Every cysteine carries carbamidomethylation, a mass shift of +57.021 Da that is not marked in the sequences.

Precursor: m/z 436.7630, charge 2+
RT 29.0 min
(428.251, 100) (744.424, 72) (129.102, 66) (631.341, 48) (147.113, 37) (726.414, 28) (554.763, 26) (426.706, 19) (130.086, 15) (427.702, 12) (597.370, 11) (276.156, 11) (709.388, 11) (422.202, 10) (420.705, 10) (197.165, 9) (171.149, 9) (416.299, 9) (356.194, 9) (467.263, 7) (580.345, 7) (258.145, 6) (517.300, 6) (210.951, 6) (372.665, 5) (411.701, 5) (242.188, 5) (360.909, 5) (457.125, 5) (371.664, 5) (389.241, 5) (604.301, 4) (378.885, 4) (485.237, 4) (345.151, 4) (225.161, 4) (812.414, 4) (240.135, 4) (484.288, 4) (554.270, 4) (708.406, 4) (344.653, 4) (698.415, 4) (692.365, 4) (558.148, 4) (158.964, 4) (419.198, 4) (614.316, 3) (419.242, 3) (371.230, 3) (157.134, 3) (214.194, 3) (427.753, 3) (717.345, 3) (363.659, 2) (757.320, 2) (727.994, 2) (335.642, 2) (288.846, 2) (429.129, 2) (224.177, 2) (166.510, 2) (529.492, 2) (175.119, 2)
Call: KLNQLEK - 0.99
Modified residues: none
Formula: C38H69N11O12
Calculated monoisotopic mass: 871.5127 Da
Error: -1.5 ppm
Explained intensity: 69%
Bonds covered: 6 of 6
Organism: Schizosaccharomyces pombe
Neutral mass: 871.511 Da
Marked peaks:
(428.251, 100) [precursor-NH3^2+] (744.424, 72) [y6] (129.102, 66) [y1-H2O] (631.341, 48) [y5] (147.113, 37) [y1] (726.414, 28) [b6] (554.763, 26) [unknown] (426.706, 19) [unknown] (130.086, 15) [y1-NH3] (427.702, 12) [unknown] (597.370, 11) [b5] (276.156, 11) [y2] (709.388, 11) [b6-NH3] (422.202, 10) [unknown] (420.705, 10) [unknown] (197.165, 9) [unknown] (171.149, 9) [unknown] (416.299, 9) [unknown] (356.194, 9) [internal-LNQ] (467.263, 7) [b4-NH3] (580.345, 7) [b5-NH3] (258.145, 6) [y2-H2O] (517.300, 6) [y4] (210.951, 6) [unknown] (372.665, 5) [unknown] (411.701, 5) [unknown] (242.188, 5) [b2] (360.909, 5) [unknown] (457.125, 5) [unknown] (371.664, 5) [unknown] (389.241, 5) [y3] (604.301, 4) [unknown] (378.885, 4) [unknown] (485.237, 4) [internal-NQLE] (345.151, 4) [unknown] (225.161, 4) [b2-NH3] (812.414, 4) [unknown] (240.135, 4) [unknown] (484.288, 4) [b4] (554.270, 4) [unknown] (708.406, 4) [b6-H2O] (344.653, 4) [unknown] (698.415, 4) [a6] (692.365, 4) [unknown] (558.148, 4) [unknown] (158.964, 4) [unknown] (419.198, 4) [unknown] (614.316, 3) [y5-NH3] (419.242, 3) [unknown] (371.230, 3) [y3-H2O] (157.134, 3) [unknown] (214.194, 3) [a2] (427.753, 3) [unknown] (717.345, 3) [unknown] (363.659, 2) [unknown] (757.320, 2) [unknown] (727.994, 2) [unknown] (335.642, 2) [unknown] (288.846, 2) [unknown] (429.129, 2) [unknown] (224.177, 2) [b2-H2O] (166.510, 2) [unknown] (529.492, 2) [unknown] (175.119, 2) [unknown]

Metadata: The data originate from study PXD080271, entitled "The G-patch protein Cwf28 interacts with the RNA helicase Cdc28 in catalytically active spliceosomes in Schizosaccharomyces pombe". The origin of the sample is Schizosaccharomyces pombe. Proteins were proteolysed with trypsin. Acquired on LTQ Orbitrap Elite with HCD.